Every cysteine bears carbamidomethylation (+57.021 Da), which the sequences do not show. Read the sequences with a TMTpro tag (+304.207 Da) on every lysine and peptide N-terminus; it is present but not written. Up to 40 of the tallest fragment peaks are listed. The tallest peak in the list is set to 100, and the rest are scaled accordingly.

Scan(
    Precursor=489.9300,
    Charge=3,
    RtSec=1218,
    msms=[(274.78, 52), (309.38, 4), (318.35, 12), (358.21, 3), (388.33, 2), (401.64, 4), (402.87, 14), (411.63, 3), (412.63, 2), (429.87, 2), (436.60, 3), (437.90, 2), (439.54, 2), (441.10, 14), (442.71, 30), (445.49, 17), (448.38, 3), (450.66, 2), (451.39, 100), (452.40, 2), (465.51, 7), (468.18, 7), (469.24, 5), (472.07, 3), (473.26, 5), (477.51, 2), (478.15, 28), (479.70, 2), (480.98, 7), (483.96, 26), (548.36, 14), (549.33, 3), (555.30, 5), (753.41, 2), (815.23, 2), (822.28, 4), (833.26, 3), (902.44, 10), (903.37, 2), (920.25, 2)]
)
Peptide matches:
1) YSPTS(+79.97)PK, 85%
Modifications: phosphorylation on S5
Elemental formula: C51[13C]14H105N10[15N]4O21P
Calculated mass: 1466.7667 Da
Mass error: +1.0 ppm
Intensity explained: 57%
Cleavages seen: 5 of 6
Protein: DNA-directed RNA polymerase II subunit RPB1 (Polr2a, P08775)
Taxon: Mus musculus
Neutral mass: 1466.768 Da
Fragment assignments: y1 = 451.39 | y2²⁺ = 274.78 | precursor-H2O³⁺ = 483.96 | y2 = 548.36 | y6-H3PO4 or b5-H2O = 902.44 | b1 = 468.18 | b2 = 555.30 | y3-H3PO4²⁺ = 309.38 | b5-H3PO4 = 822.28 | y3²⁺ = 358.21 | b5-H3PO4²⁺ = 411.63 | y2+i = 549.33 | y1+i = 452.40 | b4 = 753.41

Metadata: Species: Mus musculus. Conditions of this sample: strain: Collaborative Cross strains (mixed in multiplex); material: kidney; treatment: fasted 6 hours; extract: Fe-NTA phosphopeptide enrichment; multiplexed samples: male and female mice of 58 Collaborative Cross strains plus pooled reference. The protein sample was treated with Lys-C for digestion. Note that fragmentation was by CID. Low-resolution MS/MS; allow 0.5 m/z on fragment masses.